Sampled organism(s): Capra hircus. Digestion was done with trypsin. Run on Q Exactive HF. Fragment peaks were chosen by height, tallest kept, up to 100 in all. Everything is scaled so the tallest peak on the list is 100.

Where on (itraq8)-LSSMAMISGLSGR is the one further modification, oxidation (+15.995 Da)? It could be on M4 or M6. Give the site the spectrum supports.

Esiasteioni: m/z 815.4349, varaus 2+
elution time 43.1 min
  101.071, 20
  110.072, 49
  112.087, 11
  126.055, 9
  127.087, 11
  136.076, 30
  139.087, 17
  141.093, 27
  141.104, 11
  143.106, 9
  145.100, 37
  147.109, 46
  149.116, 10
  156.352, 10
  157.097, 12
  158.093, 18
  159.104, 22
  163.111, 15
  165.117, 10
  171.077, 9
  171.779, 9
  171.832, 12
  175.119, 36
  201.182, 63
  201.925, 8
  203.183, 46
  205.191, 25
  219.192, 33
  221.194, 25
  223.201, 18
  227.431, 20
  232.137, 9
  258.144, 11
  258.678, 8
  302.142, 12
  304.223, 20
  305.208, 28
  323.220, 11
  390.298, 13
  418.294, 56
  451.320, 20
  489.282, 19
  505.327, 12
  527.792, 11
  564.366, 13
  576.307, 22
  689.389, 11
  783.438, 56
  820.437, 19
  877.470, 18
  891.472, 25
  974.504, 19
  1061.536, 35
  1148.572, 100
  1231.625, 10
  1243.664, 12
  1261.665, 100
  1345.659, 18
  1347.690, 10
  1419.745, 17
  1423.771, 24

So it is M4: (itraq8)-LSSM(ox)AMISGLSGR. y8 at 820.437 and y9 at 891.472: consistent with M4, not with M6.

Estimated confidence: 98%
Peaks accounted for:
y1	175.12
y2	232.14
y5	489.28
y6	576.31
y7	689.39
y8	820.44
y9	891.47
b1	418.29
b2	505.33
y1-NH3	158.09
y3-NH3	302.14
y10-CH4SO	974.50
y11-CH4SO	1061.54
y12-CH4SO	1148.57
b6-CH4SO	877.47
a1	390.30
a3	564.37
imm(R-NH3)	112.09